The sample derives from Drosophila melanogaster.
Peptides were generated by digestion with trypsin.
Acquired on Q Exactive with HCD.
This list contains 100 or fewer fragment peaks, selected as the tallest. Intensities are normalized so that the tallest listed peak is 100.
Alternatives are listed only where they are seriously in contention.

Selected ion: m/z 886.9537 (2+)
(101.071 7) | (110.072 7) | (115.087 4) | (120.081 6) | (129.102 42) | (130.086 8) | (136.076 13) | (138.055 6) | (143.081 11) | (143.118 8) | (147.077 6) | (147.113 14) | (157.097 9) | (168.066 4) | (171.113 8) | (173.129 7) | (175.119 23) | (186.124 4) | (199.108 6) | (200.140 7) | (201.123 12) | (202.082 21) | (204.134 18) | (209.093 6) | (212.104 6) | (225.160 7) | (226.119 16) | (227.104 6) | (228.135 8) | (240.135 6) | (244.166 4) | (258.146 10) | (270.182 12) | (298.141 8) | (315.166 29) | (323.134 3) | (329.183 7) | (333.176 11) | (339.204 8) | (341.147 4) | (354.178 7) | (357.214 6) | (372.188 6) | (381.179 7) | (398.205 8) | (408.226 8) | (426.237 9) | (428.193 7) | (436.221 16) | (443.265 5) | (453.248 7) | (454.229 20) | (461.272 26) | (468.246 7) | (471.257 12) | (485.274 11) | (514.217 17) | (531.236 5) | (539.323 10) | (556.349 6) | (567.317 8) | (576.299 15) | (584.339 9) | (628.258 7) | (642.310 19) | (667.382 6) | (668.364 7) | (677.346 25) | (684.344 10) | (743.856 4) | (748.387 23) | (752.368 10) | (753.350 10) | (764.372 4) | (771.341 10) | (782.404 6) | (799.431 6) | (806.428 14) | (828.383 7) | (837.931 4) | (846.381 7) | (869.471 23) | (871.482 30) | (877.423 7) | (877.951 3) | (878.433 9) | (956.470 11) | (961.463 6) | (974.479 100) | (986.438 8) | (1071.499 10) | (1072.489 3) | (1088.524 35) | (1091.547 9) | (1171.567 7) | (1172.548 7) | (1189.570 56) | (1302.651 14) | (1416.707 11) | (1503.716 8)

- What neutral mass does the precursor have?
  Mass (neutral) 1771.893 Da, computed as (m/z − 1.00728) × 2.

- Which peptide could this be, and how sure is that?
  VGISNLTNPEATDKEGK
Match probability: 99%

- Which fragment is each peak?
  147.113 = y1, 204.134 = y2, 333.176 = y3, 461.272 = y4, 576.299 = y5, 677.346 = y6, 748.387 = y7, 877.423 = y8, 974.479 = y9, 1088.524 = y10, 1189.570 = y11, 1302.651 = y12, 1416.707 = y13, 1503.716 = y14, 752.368 = y14²⁺, 157.097 = b2, 270.182 = b3, 357.214 = b4, 471.257 = b5, 584.339 = b6, 799.431 = b8, 130.086 = y1-NH3, 186.124 = y2-H2O, 315.166 = y3-H2O, 443.265 = y4-H2O, 956.470 = y9-H2O, 1071.499 = y10-NH3, 1171.567 = y11-H2O, 1172.548 = y11-NH3, 743.856 = y14-NH3²⁺, 339.204 = b4-H2O, 453.248 = b5-H2O, 454.229 = b5-NH3, 567.317 = b6-NH3, 667.382 = b7-H2O, 668.364 = b7-NH3, 782.404 = b8-NH3, 129.102 = a2, 556.349 = a6, 877.951 = parent-H2O²⁺, 143.118 = GI-CO internal, 171.113 = GI internal, 173.129 = IS-CO internal, 199.108 = PE-CO internal, 200.140 = NL-CO internal, 201.123 = IS internal, 202.082 = SN internal, 209.093 = PE-H2O internal, 212.104 = NP internal, 227.104 = PE internal, 228.135 = NL internal, 240.135 = KE-H2O internal, 258.146 = KE internal, 298.141 = PEA internal, 323.134 = NPE-H2O internal, 329.183 = NLT internal, 341.147 = NPE internal, 372.188 = GISN internal, 426.237 = LTNP internal, 514.217 = PEATD internal, 642.310 = PEATDK internal

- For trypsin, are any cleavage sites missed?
  The peptide has 1, after K14.